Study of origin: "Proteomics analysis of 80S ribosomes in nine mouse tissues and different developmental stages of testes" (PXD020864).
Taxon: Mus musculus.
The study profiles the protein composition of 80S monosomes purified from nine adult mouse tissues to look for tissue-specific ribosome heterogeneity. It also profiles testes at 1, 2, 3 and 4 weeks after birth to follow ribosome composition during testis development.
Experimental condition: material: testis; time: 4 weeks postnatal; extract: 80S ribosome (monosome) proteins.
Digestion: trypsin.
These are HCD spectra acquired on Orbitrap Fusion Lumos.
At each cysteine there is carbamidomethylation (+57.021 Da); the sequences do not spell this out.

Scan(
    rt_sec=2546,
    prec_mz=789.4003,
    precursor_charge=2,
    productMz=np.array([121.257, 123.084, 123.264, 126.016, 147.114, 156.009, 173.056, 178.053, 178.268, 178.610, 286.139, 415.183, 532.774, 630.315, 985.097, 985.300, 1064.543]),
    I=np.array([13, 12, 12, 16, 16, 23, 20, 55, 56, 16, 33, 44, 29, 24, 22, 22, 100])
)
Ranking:
- [+43.0058]-ELEVPVHTGPNSQK, 40%
Neutral mass: 1576.786 Da
Identified fragments:
| m/z | ion |
|---|---|
| 147.114 | y1 |
| 173.056 | b1 |
| 286.139 | b2 |
| 415.183 | b3 |
| 532.774 | y10^2 |
| 630.315 | y6 |
| 1064.543 | y10 |